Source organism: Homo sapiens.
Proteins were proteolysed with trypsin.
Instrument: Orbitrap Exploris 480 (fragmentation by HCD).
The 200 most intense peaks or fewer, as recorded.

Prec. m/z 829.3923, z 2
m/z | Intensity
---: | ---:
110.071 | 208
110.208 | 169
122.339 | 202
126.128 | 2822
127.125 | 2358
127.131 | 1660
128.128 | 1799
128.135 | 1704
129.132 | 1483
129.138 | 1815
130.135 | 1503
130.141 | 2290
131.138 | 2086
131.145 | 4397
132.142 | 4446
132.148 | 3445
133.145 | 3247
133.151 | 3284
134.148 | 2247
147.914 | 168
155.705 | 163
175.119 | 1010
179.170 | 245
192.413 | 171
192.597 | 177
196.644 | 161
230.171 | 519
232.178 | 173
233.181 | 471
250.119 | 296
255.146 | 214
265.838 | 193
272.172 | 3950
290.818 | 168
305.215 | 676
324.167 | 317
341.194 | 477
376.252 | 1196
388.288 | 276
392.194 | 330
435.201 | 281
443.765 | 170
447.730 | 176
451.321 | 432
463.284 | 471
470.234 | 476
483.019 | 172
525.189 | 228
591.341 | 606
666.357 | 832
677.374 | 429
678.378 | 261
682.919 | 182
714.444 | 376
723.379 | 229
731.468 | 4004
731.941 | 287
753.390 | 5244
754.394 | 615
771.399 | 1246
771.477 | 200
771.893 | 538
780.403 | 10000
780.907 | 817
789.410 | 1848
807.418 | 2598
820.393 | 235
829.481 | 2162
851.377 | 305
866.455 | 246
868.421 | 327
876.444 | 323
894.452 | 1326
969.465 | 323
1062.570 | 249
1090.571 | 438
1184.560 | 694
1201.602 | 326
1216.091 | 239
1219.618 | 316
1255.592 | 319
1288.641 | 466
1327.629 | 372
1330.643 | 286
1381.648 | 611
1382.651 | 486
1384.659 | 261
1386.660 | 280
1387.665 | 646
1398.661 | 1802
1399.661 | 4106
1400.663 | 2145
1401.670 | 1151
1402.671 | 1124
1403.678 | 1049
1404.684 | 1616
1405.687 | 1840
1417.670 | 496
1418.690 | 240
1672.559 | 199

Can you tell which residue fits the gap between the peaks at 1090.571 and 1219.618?
gap=129.047; residue=glutamate (E); residue mass=129.043

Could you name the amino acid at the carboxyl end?
The residue is arginine (R).

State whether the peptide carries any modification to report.
Yes, record a TMTpro tag on the N-terminus and phosphorylation on S10.

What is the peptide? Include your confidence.
1) [+304.2071]-ASQTDSPVES[+79.9663]PR (0.99)

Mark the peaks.
126.128 reporter ion
127.125 reporter ion
127.131 reporter ion
128.128 reporter ion
128.135 reporter ion
129.132 reporter ion
129.138 reporter ion
130.135 reporter ion
130.141 reporter ion
131.138 reporter ion
131.145 reporter ion
132.142 reporter ion
132.148 reporter ion
133.145 reporter ion
133.151 reporter ion
134.148 reporter ion
175.119 y1
255.146 y2-17
272.172 y2
305.215 intact tag
341.194 y3-98
376.252 b1
463.284 b2
470.234 y4-98
591.341 b3
666.357 y6-98
753.390 y7-98
754.394 y7-98 iso1
780.403 parent-98^2+
780.907 parent-98^2+ iso1
789.410 b5-18
807.418 b5
820.393 parent-18^2+
866.455 a6
868.421 y8-98
876.444 b6-18
894.452 b6
969.465 y9-98
1062.570 a8
1090.571 b8
1184.560 y11-98
1201.602 b9-18
1219.618 b9
1288.641 b10-98

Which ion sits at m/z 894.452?
What appears at m/z 894.452 is b6, namely the first 6 residues (ASQTDS), charge 1+.